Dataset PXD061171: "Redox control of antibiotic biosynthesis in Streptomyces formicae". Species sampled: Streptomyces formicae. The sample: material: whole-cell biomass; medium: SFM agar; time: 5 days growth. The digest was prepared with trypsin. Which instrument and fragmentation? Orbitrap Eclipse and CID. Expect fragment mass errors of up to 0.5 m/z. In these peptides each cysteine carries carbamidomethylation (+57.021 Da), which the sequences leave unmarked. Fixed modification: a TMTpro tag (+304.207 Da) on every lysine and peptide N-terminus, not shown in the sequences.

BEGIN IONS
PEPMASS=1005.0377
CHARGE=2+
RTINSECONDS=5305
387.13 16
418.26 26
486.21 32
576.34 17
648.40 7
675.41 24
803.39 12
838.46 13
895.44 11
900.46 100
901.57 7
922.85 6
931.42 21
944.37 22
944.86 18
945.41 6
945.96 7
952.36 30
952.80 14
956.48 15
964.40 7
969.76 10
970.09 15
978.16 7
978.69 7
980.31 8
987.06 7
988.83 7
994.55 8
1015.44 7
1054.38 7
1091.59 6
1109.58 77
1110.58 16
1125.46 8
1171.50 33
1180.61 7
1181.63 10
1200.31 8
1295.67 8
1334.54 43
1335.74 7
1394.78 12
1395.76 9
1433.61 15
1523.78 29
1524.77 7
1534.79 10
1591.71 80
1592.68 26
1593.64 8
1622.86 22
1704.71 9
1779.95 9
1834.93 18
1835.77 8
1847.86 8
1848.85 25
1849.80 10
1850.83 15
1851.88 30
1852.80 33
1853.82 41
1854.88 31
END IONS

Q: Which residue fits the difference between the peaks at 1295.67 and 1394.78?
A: Gap: 99.11 | Match: valine (V) | Residue mass: 99.07

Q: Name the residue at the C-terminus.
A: It is arginine (R).

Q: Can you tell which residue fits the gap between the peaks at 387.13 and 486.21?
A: Difference 99.08, in line with valine (V) (residue mass 99.07).

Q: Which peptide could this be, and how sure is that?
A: IGTVYGVDWVEVPDR
How sure: almost certain, 99%

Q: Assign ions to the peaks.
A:
  900.46 y7
  1591.71 y14
  1109.58 b8
  1334.54 y11
  1171.50 y10
  486.21 y4
  1523.78 b11
  418.26 b1
  1592.68 y14 isotope
  675.41 b4
  1622.86 b12
  1834.93 b14
  576.34 b3
  1110.58 b8 isotope
  387.13 y3
  1433.61 y12
  838.46 b5
  1394.78 b10
  895.44 b6
  1534.79 y13
  1395.76 b10 isotope
  994.55 b7
  1835.77 b14 isotope
  1295.67 b9
  1015.44 y8
  901.57 y7 isotope
  1524.77 b11 isotope
  1091.59 b8-H2O

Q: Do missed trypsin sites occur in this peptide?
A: Zero.

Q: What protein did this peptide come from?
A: Secreted protein (KY5_1819c, A0A291Q5S1), residues 301 to 315.

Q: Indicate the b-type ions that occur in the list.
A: b1, b3, b4, b5, b6, b7, b8, b9, b10, b11, b12 and b14.

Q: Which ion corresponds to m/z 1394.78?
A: Ion: b10. m/z: 1394.78. Corresponds to the first 10 residues (IGTVYGVDWV), charge 1+.